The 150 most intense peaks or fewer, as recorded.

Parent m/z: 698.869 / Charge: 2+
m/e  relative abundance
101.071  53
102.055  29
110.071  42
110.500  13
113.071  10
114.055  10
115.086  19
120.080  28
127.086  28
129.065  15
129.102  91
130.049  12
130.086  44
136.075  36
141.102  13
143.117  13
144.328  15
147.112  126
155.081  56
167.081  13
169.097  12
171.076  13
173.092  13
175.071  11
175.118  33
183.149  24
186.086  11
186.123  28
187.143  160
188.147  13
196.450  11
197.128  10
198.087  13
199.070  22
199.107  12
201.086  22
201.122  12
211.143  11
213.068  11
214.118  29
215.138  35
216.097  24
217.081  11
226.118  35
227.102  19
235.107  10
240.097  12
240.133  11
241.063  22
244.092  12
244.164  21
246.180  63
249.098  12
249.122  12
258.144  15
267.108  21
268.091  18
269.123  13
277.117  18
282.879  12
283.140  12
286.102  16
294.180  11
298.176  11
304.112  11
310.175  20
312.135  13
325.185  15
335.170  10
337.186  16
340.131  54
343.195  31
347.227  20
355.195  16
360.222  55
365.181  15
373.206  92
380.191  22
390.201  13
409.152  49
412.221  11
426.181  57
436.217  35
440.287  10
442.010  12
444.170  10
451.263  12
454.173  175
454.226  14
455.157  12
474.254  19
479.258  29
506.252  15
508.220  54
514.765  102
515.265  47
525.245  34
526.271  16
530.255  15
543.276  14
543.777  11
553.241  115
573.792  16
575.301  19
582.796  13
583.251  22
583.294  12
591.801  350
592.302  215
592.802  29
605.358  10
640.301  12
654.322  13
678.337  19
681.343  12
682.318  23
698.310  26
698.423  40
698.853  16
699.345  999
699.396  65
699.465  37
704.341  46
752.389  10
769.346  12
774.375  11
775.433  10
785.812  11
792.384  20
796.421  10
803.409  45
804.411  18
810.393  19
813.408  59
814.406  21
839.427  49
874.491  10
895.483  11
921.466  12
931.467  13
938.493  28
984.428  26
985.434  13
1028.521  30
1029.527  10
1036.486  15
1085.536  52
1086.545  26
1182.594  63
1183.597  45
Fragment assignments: 591.801 (y11^2) | 592.302 (y11^2 13C) | 187.143 (a2) | 147.112 (y1) | 514.765 (y9^2) | 373.206 (y3) | 129.102 (y1-H2O) | 1182.594 (y11) | 101.071 (imm. Q) | 1085.536 (y10) | 515.265 (y9^2 13C) | 704.341 (y6) | 1183.597 (y11 13C) | 803.409 (y7) | 130.086 (y1-NH3) | 215.138 (b2) | 1028.521 (y9) | 592.802 (y11^2 13C2) | 102.055 (imm. E) | 479.258 (internal PGPQV) | 1086.545 (y10 13C) | 380.191 (internal PGPQ) | 575.301 (y5) | 474.254 (y4) | 804.411 (y7 13C) | 355.195 (y3-H2O) | 258.144 (y2-H2O) | 325.185 (internal PQV) | 506.252 (y9-NH3^2) | 543.276 (y10^2) | 454.226 (internal PQVE) | 582.796 (y11-H2O^2) | 931.467 (y8) | 188.147 (a2 13C) | 283.140 (internal GPQ) | 583.294 (y11-H2O^2 13C) | 294.180 (b3-H2O) | 543.777 (y10^2 13C) | 1029.527 (y9 13C) | 197.128 (b2-H2O)
Interpretation: TIPGPQVETTPEK, 0.99
Modifications: none; Molecular formula: C61H101N15O22; Cleavages seen: 10 of 12; Precursor neutral mass: 1395.723 Da; Peptide ends: one end was not made by the enzyme

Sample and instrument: Source species: Sparus aurata. The sample: material: skin mucus; treatment: hypoxia. Enzyme used for proteolysis: trypsin. Data acquired on Q Exactive.